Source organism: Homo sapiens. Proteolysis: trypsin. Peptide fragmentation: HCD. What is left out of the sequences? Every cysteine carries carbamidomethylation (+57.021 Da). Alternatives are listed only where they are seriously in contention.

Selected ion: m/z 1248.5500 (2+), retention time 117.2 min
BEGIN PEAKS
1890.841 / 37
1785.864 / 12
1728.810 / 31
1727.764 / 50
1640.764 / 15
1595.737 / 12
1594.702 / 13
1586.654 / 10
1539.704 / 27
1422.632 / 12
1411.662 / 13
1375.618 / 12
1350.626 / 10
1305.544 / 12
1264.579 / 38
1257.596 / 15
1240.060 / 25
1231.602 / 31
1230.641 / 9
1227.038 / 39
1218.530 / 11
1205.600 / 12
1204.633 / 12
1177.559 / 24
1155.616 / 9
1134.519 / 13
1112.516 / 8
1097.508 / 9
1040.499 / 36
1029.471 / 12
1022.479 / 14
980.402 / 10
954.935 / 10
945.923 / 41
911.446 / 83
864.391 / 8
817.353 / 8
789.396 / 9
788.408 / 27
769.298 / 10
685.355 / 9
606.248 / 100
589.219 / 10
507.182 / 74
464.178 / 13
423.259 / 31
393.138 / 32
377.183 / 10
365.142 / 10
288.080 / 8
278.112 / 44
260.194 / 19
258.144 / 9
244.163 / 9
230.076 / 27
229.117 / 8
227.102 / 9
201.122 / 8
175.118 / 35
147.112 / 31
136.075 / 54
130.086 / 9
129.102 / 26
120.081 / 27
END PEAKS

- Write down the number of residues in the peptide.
  Residues: 20.

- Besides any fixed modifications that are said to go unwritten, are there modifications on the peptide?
  Yes. Modification(s): carbamylation on the N-terminus.

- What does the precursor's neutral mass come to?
  2495.085 Da. Working: subtract the proton mass 1.00728 from the m/z, then multiply by 2.

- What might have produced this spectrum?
  (+43.01)-GEYNVYSTFQSHEPEFDYLK (very high, 99%)

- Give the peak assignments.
  147.112 [y1], 260.194 [y2], 423.259 [y3], 685.355 [y5], 911.446 [y7], 1040.499 [y8], 1177.559 [y9], 1264.579 [y10], 1539.704 [y12], 1640.764 [y13], 1727.764 [y14], 864.391 [y14++], 1890.841 [y15], 945.923 [y15++], 230.076 [b2], 393.138 [b3], 507.182 [b4], 606.248 [b5], 129.102 [y1-H2O], 130.086 [y1-NH3], 1022.479 [y8-H2O], 1375.618 [y11-NH3], 589.219 [b5-NH3], 365.142 [a3], 227.102 [int EP], 278.112 [int YN], 377.183 [int YNV], 120.081 [imm. F], 136.075 [imm. Y]

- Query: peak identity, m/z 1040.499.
  Peak at m/z 1040.499, assigned y8: the last 8 residues (EPEFDYLK), charge 1+.

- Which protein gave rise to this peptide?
  Serine/threonine-protein phosphatase 2A 55 kDa regulatory subunit B alpha isoform (PPP2R2A, P63151), residues 69 to 88; it is shared, with other genes numbering 2.

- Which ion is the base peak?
  The m/z 606.248 peak is b5, meaning the first 5 residues (GEYNV), charge 1+.